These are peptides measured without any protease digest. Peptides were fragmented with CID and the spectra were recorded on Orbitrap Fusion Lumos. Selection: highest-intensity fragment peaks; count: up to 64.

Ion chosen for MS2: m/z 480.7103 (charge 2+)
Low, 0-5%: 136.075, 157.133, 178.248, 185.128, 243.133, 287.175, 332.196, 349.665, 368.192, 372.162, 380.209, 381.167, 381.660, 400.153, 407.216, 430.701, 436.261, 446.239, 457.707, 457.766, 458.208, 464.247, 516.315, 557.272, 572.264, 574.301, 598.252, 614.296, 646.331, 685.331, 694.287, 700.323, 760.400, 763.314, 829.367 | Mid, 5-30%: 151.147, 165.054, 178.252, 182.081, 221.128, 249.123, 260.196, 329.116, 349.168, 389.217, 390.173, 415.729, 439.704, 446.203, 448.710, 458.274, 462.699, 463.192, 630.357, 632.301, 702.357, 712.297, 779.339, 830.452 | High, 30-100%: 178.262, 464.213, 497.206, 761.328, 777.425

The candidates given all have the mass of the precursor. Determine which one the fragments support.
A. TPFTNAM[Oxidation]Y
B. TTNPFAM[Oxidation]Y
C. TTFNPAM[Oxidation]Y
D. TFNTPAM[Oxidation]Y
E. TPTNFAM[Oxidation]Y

Which one? D, TFNTPAM[Oxidation]Y. b and y ions matched: 5 for A, 5 for B, 7 for C, 10 for D and 5 for E.

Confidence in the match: 99%
Peak identities:
ion	m/z
imm Y	136.075
y1	182.081
a2	221.128
b2	249.123
y2	329.116
y3	400.153
b4-H2O	446.203
parent-CH4SO 2+	448.710
b4	464.213
y4	497.206
y5	598.252
b6-H2O	614.296
b6	632.301
y6-H2O	694.287
y6	712.297
b7-H2O	761.328
b7	779.339
Probable co-eluting peptide: ALFNGAQKL (2+), giving b2 185.128, y2 260.196, b3 332.196, b4 446.239, y5 516.315, b6 574.301, y6 630.357, b7 702.357, y7 777.425, b8 830.452